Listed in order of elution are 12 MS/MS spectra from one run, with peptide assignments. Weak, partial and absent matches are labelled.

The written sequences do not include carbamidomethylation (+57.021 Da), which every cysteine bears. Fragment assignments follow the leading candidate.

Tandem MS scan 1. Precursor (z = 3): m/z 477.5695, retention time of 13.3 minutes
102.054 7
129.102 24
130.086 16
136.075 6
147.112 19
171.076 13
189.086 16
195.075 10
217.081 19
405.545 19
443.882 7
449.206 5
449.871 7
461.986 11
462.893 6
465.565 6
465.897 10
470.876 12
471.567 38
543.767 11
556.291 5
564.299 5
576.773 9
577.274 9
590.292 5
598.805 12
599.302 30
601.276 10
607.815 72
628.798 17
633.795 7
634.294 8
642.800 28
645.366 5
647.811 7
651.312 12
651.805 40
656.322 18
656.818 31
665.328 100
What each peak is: y1 +K (147.112) | y6 (645.366) | y9++ +YRY (564.299) | y10++ +S (607.815) | y10+++ (405.545) | y11++ +D (665.328) | b2 +TD (217.081) | b11++ (642.800) | y1-H2O (129.102) | y1-NH3 (130.086) | y10-H2O++ (598.805) | y10-NH3++ (599.302) | y11-H2O++ (656.322) | y11-NH3++ (656.818) | b11-H2O++ (633.795) | a2 (189.086) | precursor-H2O+++ (471.567) | immonium Y (136.075) | b11-H2O++ isotope (634.294)
Match: TDSYRYPRTGSK
Confidence: 90%
PTMs: none
Bonds covered: 5 of 11

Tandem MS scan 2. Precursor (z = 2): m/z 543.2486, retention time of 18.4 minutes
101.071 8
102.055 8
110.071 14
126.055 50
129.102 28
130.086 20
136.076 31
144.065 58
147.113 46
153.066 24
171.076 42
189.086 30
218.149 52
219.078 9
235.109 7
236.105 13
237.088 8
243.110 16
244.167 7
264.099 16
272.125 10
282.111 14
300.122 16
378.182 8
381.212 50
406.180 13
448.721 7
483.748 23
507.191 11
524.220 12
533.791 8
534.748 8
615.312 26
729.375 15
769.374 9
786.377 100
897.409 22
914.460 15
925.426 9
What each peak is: y1 +K (147.113) | y2 +A (218.149) | y3 +Y (381.212) | y5 +AY (615.312) | y7 +GN (786.377) | b2 +[+42.0106]-EQ (300.122) | y1-H2O (129.102) | y1-NH3 (130.086) | y8-NH3 (897.409) | b2-H2O (282.111) | a1 (144.065) | a2 (272.125) | int AY (235.109) | int GNA (243.110) | immonium Q (101.071) | immonium E (102.055) | immonium Y (136.076)
Match: [+42.0106]-EQGNAYYAK
Confidence: 99%
PTMs: acetylation on the N-terminus
Bonds covered: 5 of 8

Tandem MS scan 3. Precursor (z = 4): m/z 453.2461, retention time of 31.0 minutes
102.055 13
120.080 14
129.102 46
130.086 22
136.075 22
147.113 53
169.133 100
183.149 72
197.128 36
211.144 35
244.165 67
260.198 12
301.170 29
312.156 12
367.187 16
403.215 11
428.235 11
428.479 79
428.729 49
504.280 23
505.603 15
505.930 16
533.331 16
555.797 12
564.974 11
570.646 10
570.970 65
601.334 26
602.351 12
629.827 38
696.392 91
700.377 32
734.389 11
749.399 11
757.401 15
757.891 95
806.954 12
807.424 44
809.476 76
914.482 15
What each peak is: y1 +K (147.113) | y2 +P (244.165) | y4 +PY (504.280) | y5 +P (601.334) | y5++ (301.170) | y11++ (700.377) | y12++ +D (757.891) | y13++ +V (807.424) | y14+++ +P (570.970) | y14++++ (428.479) | b2 +VP (197.128) | y1-H2O (129.102) | y1-NH3 (130.086) | a2 (169.133) | int PVD (312.156) | immonium Y (136.075) | y14++++ isotope (428.729)
Match: VPVDWN[+0.9840]RVNKPPYPK
Confidence: 50%
Other candidates: VPVDWNRVN[+0.9840]KPPYPK 50%

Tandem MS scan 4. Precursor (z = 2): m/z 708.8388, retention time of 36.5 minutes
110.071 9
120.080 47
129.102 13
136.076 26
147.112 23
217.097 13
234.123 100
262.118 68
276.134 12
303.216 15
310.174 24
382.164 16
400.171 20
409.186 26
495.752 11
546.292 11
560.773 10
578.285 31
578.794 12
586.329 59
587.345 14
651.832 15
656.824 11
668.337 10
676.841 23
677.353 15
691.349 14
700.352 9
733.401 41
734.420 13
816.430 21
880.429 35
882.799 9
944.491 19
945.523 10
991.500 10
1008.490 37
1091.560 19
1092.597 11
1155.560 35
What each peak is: y1 +K (147.112) | y2 +R (303.216) | y5 +PAD (586.329) | y6 +F (733.401) | y7 +M[+15.9949] (880.429) | y8 +Q (1008.490) | y9 +F (1155.560) | y9++ (578.285) | b2 +NF (262.118) | b3 +F (409.186) | y1-H2O (129.102) | y7-CH4SO (816.430) | y8-CH4SO (944.491) | y9-CH4SO (1091.560) | a2 (234.123) | precursor-CH4SO++ (676.841) | int FQ (276.134) | immonium F (120.080)
Match: NFFQM[+15.9949]FPADRK
Confidence: 99%
PTMs: oxidation on M5
Bonds covered: 7 of 10

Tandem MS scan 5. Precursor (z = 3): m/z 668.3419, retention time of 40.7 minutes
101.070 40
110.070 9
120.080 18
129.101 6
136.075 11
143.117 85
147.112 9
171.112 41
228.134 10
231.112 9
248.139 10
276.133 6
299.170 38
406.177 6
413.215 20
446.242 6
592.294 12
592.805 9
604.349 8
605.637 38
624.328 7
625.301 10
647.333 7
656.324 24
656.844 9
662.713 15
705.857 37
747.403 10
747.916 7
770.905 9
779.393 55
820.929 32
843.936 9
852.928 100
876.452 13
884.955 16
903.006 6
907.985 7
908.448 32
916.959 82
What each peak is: y1 +K (147.112) | y3 +HE (413.215) | y5 +PD (625.301) | y10++ (592.294) | y11++ +Q (656.324) | y12++ +V (705.857) | y13++ +F (779.393) | y14++ +F (852.928) | y15++ +Q (916.959) | b2 +AV (171.112) | b3 +Q (299.170) | b4 +F (446.242) | y1-H2O (129.101) | y11-CH4SO++ (624.328) | y14-CH4SO++ (820.929) | y14-H2O++ (843.936) | y15-CH4SO++ (884.955) | y15-NH3++ (908.448) | a2 (143.117) | int VQ (228.134) | int QF-CO (248.139) | int QF (276.133) | immonium Q (101.070) | immonium H (110.070) | immonium F (120.080)
Match: AVQFFVQALRM[+15.9949]APDHEK
Confidence: 99%
PTMs: oxidation on M11
Bonds covered: 9 of 16

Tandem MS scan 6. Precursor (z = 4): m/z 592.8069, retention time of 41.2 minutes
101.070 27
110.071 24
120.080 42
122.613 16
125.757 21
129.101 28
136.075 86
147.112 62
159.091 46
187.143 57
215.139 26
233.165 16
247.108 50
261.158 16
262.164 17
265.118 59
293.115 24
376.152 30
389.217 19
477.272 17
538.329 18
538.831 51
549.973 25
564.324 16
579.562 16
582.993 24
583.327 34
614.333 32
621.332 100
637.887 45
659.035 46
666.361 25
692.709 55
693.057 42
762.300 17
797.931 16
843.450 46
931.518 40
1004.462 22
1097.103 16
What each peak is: y1 +K (147.112) | y4 +DSK (477.272) | y5 +H (614.333) | y7 +TQ (843.450) | y14+++ (549.973) | y15+++ +V (582.993) | y16++ +D (931.518) | y16+++ (621.332) | y17+++ +L (659.035) | y18+++ +T (692.709) | b2 +EY (293.115) | b3-H2O (376.152) | a2 (265.118) | int TL (215.139) | immonium H (110.071) | immonium Y (136.075) | y15+++ isotope (583.327)
Match: EYTLDVYRLSSVVTQHDSKK
Confidence: 90%
PTMs: none
Bonds covered: 9 of 19

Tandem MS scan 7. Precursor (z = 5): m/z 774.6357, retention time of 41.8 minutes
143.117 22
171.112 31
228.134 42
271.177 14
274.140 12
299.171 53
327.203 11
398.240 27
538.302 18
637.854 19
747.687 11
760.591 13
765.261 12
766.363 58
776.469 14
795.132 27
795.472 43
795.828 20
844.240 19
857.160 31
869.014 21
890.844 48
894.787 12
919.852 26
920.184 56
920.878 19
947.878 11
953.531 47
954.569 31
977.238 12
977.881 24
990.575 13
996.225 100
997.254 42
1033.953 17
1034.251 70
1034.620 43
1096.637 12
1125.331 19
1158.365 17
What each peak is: y21+++ (795.132) | y23+++ +GE (857.160) | y24+++ +T (890.844) | y25+++ +S (919.852) | y26+++ +T (953.531) | y28+++ +GA (996.225) | b2 +VA (171.112) | b3 +G (228.134) | b4 +A (299.171) | b5 +V (398.240) | a2 (143.117) | a4 (271.177) | int VSS (274.140) | int GAVV (327.203) | y21+++ isotope (795.472) | y25+++ isotope (920.184)
Match: VAGAVVSSVLGATSTGEGPGEVTIRPLRPPQRARLLEK
Confidence: 90%
PTMs: none
Bonds covered: 10 of 37

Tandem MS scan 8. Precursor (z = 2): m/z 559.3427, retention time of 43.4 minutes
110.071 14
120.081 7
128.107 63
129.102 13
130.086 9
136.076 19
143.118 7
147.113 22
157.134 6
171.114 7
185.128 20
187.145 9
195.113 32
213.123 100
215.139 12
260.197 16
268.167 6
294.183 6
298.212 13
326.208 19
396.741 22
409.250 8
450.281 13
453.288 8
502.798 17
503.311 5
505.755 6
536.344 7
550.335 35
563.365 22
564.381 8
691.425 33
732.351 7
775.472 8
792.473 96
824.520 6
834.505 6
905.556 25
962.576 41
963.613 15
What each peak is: y1 +K (147.113) | y2 +F (294.183) | y3 +R (450.281) | y4 +L (563.365) | y5 +Q (691.425) | y6 +T (792.473) | y6++ (396.741) | y7 +I (905.556) | y7++ (453.288) | y8 +G (962.576) | b2 +[+42.0106]-LG (213.123) | b3 +I (326.208) | y1-H2O (129.102) | y1-NH3 (130.086) | b2-H2O (195.113) | b4-H2O (409.250) | a1 (128.107) | a2 (185.128) | a3 (298.212) | precursor-H2O++ (550.335) | int GI-CO (143.118) | int GI (171.114) | int IT-CO (187.145) | int IT (215.139) | immonium F (120.081)
Match: [+42.0106]-LGITQLRFK
Confidence: 99%
PTMs: acetylation on the N-terminus
Bonds covered: 8 of 8

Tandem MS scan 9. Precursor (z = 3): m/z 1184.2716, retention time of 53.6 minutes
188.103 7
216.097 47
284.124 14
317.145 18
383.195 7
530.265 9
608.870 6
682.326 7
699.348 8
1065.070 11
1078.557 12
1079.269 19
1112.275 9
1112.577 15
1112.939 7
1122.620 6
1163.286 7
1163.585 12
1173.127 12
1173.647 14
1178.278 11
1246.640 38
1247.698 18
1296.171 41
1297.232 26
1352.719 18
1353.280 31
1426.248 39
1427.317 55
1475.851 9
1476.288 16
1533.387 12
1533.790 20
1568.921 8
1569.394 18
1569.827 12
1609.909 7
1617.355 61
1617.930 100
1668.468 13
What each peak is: y10++ (608.870) | y19++ (1065.070) | y21++ +TD (1173.127) | y22++ +F (1246.640) | y23++ +V (1296.171) | y24++ +I (1352.719) | y25++ +F (1426.248) | y29++ (1617.355) | b2 +TN (216.097) | b3 +T (317.145) | b29-H2O++ (1533.790) | a2 (188.103) | precursor-NH3+++ (1178.278) | int PAD (284.124) | int PADV (383.195) | int PADVF (530.265)
Match: TNTPADVFIVFTDNETFAGGVHPAIALREYRK as its M+1 isotope
Confidence: 90%
PTMs: none
Bonds covered: 9 of 31

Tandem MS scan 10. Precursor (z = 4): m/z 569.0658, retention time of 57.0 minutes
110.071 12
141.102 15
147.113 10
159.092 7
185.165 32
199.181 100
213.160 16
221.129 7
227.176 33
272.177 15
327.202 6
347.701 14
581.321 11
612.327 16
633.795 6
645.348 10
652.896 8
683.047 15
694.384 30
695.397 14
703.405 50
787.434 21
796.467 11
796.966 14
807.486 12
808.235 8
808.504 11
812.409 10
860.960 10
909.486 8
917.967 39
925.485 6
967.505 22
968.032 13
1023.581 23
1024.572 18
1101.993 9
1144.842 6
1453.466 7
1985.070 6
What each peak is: y1 +K (147.113) | y5 (694.384) | y5++ (347.701) | y6 +I (807.486) | y13++ (860.960) | y14++ +N (917.967) | y15++ +V (967.505) | y15+++ (645.348) | b2 +LI (227.176) | b8 (1023.581) | a2 (199.181) | int LV-CO (185.165) | int LV (213.160) | int LVN (327.202) | immonium H (110.071) | immonium W (159.092)
Match: LILVNFHWQVSEILDRYK
Confidence: 90%
PTMs: none
Bonds covered: 8 of 17

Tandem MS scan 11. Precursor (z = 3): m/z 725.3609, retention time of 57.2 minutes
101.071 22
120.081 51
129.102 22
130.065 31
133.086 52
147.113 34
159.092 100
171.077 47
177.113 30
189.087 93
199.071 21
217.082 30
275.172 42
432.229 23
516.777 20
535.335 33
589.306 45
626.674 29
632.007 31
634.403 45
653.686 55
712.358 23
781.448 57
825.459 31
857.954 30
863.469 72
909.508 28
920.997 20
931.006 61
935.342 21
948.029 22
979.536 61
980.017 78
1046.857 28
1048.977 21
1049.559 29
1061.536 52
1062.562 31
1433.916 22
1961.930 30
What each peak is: y1 +K (147.113) | y2 +Q (275.172) | y5 +VFL (634.403) | b2 +ES (217.082) | y1-H2O (129.102) | b2-H2O (199.071) | a2 (189.087) | immonium Q (101.071) | immonium F (120.081) | immonium W (159.092)
Match: ESPFFRSLDWQM[+15.9949]VFLQK
Confidence: 90%
PTMs: oxidation on M12
Bonds covered: 4 of 16

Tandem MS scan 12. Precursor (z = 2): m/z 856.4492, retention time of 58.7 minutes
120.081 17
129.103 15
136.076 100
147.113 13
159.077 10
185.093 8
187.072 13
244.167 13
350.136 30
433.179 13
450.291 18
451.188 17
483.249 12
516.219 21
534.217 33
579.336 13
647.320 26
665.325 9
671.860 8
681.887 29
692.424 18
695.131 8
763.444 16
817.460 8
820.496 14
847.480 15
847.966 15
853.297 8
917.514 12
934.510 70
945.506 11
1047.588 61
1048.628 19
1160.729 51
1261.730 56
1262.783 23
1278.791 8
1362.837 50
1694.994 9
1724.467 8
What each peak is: y1 +K (147.113) | y3 +RF (450.291) | y4 +E (579.336) | y7 +NQL (934.510) | y8 +L (1047.588) | y10 +TL (1261.730) | y11++ +T (681.887) | b2 +DA (187.072) | b3 +Y (350.136) | b4 +T (451.188) | b6 +TL (665.325) | y1-H2O (129.103) | b4-H2O (433.179) | b5-H2O (534.217) | a2 (159.077) | immonium F (120.081) | immonium Y (136.076)
Match: DAYTTLLNQLERFK
Confidence: 99%
PTMs: none
Bonds covered: 8 of 13

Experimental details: Species of origin: Homo sapiens. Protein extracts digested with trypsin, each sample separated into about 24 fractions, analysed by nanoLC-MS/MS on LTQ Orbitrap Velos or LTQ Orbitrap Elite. The proteins had been digested by trypsin. The peptide ions were fragmented by HCD.